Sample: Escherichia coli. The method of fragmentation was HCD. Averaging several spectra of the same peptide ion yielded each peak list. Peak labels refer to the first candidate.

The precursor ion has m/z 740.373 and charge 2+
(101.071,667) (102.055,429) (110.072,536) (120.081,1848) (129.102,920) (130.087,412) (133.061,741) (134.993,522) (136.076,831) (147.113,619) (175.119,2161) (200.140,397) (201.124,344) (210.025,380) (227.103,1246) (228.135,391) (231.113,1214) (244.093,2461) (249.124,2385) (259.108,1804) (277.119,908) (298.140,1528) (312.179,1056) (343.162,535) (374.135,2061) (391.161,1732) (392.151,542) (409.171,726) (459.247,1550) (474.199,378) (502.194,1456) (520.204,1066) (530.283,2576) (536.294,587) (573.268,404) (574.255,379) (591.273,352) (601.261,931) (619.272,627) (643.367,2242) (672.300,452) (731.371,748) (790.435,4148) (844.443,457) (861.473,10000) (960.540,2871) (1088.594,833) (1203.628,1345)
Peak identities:
imm(Q)	101.071
a1+	102.055
imm(H)	110.072
imm(F)	120.081
y1+	175.119
internal-QV-CO	200.140
internal-QV	228.135
internal-DQ	244.093
a2+	249.124
b2-H2O+	259.108
b2+	277.119
y2+	312.179
internal-DQV	343.162
b3-H2O+	374.135
internal-FDQ	391.161
y3+	459.247
b4-H2O+	502.194
b4+	520.204
y4+	530.283
y9-NH3++	536.294
a5+	591.273
b5-H2O+	601.261
b5+	619.272
y5+	643.367
b6-H2O+	672.300
prec-H2O++	731.371
y6+	790.435
y7-NH3+	844.443
y7+	861.473
y8+	960.540
y9+	1088.594
y10+	1203.628
Call: EFDQVAFLAFHR (0.99)
PTMs: none
Explained intensity: 82%
Bond coverage: 10 of 11